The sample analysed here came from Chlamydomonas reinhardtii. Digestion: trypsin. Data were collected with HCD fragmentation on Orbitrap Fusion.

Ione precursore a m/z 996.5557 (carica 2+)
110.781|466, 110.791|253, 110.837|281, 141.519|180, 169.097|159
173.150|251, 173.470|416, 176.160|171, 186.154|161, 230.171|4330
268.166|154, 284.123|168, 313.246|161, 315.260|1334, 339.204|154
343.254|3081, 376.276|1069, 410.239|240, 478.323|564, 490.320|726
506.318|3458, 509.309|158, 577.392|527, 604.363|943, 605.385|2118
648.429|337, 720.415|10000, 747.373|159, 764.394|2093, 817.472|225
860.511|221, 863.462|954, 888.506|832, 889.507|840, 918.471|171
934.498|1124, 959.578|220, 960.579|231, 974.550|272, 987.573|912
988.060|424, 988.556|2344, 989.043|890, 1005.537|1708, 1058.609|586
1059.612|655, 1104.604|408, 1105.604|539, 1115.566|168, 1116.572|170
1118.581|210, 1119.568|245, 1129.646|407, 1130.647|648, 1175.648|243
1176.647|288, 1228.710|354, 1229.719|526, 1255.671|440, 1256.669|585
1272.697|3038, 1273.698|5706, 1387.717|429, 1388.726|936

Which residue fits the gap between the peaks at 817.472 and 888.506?
Peak-to-peak difference 71.034; matches alanine (A), residue mass 71.037.

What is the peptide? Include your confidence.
{"[TMT6plex]-LYVDPAVAAVC[Carbamidomethyl]NNK[TMT6plex]": 0.99}

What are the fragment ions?
m/z 169.097: PA internal
m/z 230.171: whole tag
m/z 268.166: PAV internal
m/z 284.123: DPA internal
m/z 315.260: a1+
m/z 339.204: PAVA internal
m/z 343.254: b1+
m/z 376.276: y1+
m/z 410.239: PAVAA internal
m/z 478.323: a2+
m/z 490.320: y2+
m/z 506.318: b2+
m/z 509.309: PAVAAV internal
m/z 577.392: a3+
m/z 604.363: y3+
m/z 605.385: b3+
m/z 720.415: b4+
m/z 747.373: y4-NH3+
m/z 764.394: y4+
m/z 817.472: b5+
m/z 860.511: a6+
m/z 863.462: y5+
m/z 888.506: b6+
m/z 889.507: b6+ 13C
m/z 934.498: y6+
m/z 959.578: a7+
m/z 960.579: a7+ 13C
m/z 987.573: b7+
m/z 1005.537: y7+
m/z 1058.609: b8+
m/z 1059.612: b8+ 13C
m/z 1104.604: y8+
m/z 1105.604: y8+ 13C
m/z 1129.646: b9+
m/z 1175.648: y9+
m/z 1176.647: y9+ 13C
m/z 1228.710: b10+
m/z 1229.719: b10+ 13C
m/z 1255.671: y10-NH3+
m/z 1256.669: y10-NH3+ 13C
m/z 1272.697: y10+
m/z 1387.717: y11+

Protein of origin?
Pherophorin-C3 protein (CHLRE_06g278162v5, Q3HTK4), residues 317 to 330.